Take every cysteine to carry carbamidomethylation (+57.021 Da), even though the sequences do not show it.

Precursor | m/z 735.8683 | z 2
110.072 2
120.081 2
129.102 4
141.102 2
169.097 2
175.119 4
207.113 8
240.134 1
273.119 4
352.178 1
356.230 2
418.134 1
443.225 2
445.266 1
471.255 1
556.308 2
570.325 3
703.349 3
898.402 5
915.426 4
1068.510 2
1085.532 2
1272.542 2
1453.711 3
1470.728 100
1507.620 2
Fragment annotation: 175.12 = y1 | 445.27 = y3 | 703.35 = y5 | 915.43 = y7 | 1085.53 = y9 | 273.12 = b3 | 443.23 = b5 | 556.31 = b6 | 898.40 = y7-17 | 1068.51 = y9-17 | 1470.73 = prec
Possible identities: {"SGQLGLPDEENRR": "99%"}
Mass error: -0.2 ppm
Intensity explained: 78%
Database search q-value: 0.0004
Organism: Mus musculus
Neutral mass: 1469.722 Da
Order not fixed by the main ion series: S1-Q3, P7-D8, N11-R12

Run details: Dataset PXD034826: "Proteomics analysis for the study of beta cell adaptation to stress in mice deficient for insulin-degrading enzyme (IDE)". Species: Mus musculus. Conditions of this sample: strain: NOD; material: pancreatic islets. The peptides come from proteins digested with trypsin. Mass spectrometer used: timsTOF. Peaks come from MaxQuant's processed lists, in which most multiply charged fragments are given as 1+.